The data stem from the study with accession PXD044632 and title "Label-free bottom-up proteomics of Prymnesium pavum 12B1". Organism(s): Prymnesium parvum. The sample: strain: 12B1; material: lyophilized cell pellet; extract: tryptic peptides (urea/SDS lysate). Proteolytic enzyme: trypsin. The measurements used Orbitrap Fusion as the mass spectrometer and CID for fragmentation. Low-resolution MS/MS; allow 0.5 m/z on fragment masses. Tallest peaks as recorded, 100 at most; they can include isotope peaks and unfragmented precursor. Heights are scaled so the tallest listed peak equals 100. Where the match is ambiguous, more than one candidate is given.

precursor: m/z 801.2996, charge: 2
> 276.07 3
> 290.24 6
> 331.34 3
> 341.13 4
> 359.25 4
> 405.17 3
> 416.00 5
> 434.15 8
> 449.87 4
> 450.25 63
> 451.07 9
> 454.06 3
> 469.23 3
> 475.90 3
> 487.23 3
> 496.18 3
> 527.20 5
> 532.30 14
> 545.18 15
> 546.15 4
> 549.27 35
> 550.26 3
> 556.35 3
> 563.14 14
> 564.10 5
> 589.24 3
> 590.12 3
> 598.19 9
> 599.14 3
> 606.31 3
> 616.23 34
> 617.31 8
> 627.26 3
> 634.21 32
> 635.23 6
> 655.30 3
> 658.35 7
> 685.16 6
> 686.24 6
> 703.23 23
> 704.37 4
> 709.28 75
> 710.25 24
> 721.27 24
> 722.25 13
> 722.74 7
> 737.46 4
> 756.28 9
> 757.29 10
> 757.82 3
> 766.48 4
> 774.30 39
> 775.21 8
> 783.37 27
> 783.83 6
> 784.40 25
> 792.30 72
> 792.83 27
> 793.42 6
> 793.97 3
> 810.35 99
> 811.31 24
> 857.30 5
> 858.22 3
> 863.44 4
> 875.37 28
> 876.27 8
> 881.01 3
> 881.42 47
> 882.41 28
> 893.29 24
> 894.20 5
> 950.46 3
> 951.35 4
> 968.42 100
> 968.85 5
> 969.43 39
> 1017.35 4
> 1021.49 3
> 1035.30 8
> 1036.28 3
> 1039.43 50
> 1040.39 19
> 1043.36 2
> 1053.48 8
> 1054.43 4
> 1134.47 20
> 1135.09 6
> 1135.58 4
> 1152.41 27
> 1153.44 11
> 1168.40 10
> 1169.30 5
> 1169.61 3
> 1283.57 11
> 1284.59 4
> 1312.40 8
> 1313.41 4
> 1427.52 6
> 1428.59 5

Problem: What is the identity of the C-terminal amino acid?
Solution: Arginine, written R.

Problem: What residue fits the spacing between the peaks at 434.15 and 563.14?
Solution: Measured gap 128.99 versus residue mass 129.04: a match to glutamate (E).

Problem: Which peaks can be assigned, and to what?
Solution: 968.42 y8, 810.35 y6, 709.28 y5, 450.25 y3, 1039.43 y9, 881.42 y7, 774.30 b8-H2O, 549.27 y4, 616.23 b6-H2O, 634.21 b6, 875.37 b9-H2O, 882.41 y7 M+1, 1152.41 b11, 710.25 y5 M+1, 721.27 b7, 893.29 b9, 811.31 y6 M+1, 703.23 b7-H2O, 1134.47 b11-H2O, 1040.39 y9 M+1, 545.18 b5-H2O, 532.30 y4-NH3, 563.14 b5, 722.25 b7 M+1, 1283.57 y11, 1153.44 b11 M+1, 1168.40 y10, 451.07 y3 M+1, 1035.30 b10-H2O, 1053.48 b10, 876.27 b9-H2O M+1, 434.15 b4, 1312.40 b12, 775.21 b8-H2O M+1, 617.31 b6-H2O M+1, 635.23 b6 M+1, 290.24 y2, 1427.52 b13, 894.20 b9 M+1, 564.10 b5 M+1, 1428.59 b13 M+1, 1169.30 y10 M+1, 1313.41 b12 M+1, 1284.59 y11 M+1, 704.37 b7-H2O M+1, 863.44 y7-H2O, 951.35 y8-NH3, 546.15 b5-H2O M+1, 1054.43 b10 M+1, 550.26 y4 M+1, 1021.49 y9-H2O, 1036.28 b10-H2O M+1, 950.46 y8-H2O, 606.31 a6

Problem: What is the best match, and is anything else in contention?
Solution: GTC(+57.02)DEASATC(+57.02)VC(+57.02)DR, 99%

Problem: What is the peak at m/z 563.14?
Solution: The peak at m/z 563.14 is assigned to b5, which represents the first 5 residues (GTCDE), charge 1+.

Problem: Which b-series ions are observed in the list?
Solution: b4, b5, b6, b7, b9, b10, b11, b12 and b13.

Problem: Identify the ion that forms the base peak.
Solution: The annotation at m/z 968.42 is y8, which stands for the last 8 residues (SATCVCDR), charge 1+.